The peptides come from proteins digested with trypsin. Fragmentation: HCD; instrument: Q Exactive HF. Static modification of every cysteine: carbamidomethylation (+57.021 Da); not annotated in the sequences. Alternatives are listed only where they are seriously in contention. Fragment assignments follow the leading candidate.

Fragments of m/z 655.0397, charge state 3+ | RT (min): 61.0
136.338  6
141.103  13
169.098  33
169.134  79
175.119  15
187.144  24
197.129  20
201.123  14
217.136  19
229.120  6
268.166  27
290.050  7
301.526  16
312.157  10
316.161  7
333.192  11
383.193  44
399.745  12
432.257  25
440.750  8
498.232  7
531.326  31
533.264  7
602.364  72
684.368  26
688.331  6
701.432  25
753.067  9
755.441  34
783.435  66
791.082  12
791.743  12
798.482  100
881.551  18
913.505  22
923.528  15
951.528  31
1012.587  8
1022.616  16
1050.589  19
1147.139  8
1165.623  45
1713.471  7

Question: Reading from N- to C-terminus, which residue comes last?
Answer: Arginine, written R.

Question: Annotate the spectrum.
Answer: 175.119 = y1; 333.192 = y3; 432.257 = y4; 531.326 = y5; 602.364 = y6; 701.432 = y7; 798.482 = y8; 399.745 = y8²⁺; 913.505 = y9; 1012.587 = y10; 229.120 = b2; 684.368 = b6; 783.435 = b7; 440.750 = b8²⁺; 951.528 = b9; 1050.589 = b10; 1165.623 = b11; 316.161 = y3-NH3; 201.123 = a2; 755.441 = a7; 923.528 = a9; 141.103 = PA-CO internal; 169.098 = PA internal; 169.134 = VP-CO internal; 197.129 = VP internal; 268.166 = AVP internal; 312.157 = VDP internal; 383.193 = PAVD internal

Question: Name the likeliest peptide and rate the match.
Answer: DLDRLAVPAVDPVAVVTGR (almost certain, 99%)

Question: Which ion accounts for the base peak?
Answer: The signal at m/z 798.482 is annotated y8: the last 8 residues (PVAVVTGR), charge 1+.

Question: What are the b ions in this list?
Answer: b2, b6, b7, b8, b9, b10 and b11.

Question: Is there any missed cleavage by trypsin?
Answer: Yes; the enzyme missed 1, after R4.